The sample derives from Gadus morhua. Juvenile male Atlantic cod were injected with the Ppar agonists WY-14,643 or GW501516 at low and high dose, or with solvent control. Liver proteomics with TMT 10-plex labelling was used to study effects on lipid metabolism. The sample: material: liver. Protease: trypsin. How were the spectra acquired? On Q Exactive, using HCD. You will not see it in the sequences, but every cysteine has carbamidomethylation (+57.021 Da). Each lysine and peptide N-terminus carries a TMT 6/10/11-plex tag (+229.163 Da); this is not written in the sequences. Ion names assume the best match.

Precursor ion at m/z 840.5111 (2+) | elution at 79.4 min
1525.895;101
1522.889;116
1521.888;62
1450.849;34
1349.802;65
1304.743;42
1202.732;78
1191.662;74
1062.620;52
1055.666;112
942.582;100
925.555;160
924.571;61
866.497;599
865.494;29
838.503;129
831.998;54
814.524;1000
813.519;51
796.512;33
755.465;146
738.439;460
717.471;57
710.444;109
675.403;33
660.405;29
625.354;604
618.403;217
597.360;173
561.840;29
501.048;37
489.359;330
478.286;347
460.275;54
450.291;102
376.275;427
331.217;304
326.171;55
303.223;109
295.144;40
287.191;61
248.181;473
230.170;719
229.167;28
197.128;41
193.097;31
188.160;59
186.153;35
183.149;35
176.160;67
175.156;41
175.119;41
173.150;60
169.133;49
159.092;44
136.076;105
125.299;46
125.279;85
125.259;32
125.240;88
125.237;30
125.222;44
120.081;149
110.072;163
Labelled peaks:
m/z 120.081: imm(F)
m/z 169.133: int PV-CO
m/z 197.128: int PV
m/z 230.170: whole tag
m/z 295.144: int FF
m/z 303.223: a1
m/z 326.171: int PVE
m/z 331.217: b1
m/z 376.275: y1
m/z 450.291: a2
m/z 460.275: b2-H2O
m/z 478.286: b2
m/z 489.359: y2
m/z 597.360: a3
m/z 618.403: y3
m/z 625.354: b3
m/z 675.403: y9^2
m/z 710.444: a4
m/z 717.471: y4
m/z 738.439: b4
m/z 796.512: y5-H2O
m/z 814.524: y5
m/z 831.998: parent-NH3^2
m/z 838.503: a5
m/z 866.497: b5
m/z 924.571: y6-H2O
m/z 925.555: y6-NH3
m/z 942.582: y6
m/z 1055.666: y7
m/z 1062.620: b7
m/z 1191.662: b8
m/z 1202.732: y8
m/z 1304.743: b9
m/z 1349.802: y9
Ranking:
1. TFFLQPVELK - 99%
Mods: only the fixed ones
Molecular formula: C76[13C]8H132N14[15N]2O19
Monoisotopic mass: 1679.0064 Da
Error: +0.8 ppm
Matched intensity: 76%
Cleavages seen: 9 of 9
Protein match: Fe2OG dioxygenase domain-containing protein (A0A8C4ZTM9)
Species: Gadus morhua
Observed mass: 1679.008 Da
Order taken from the database: none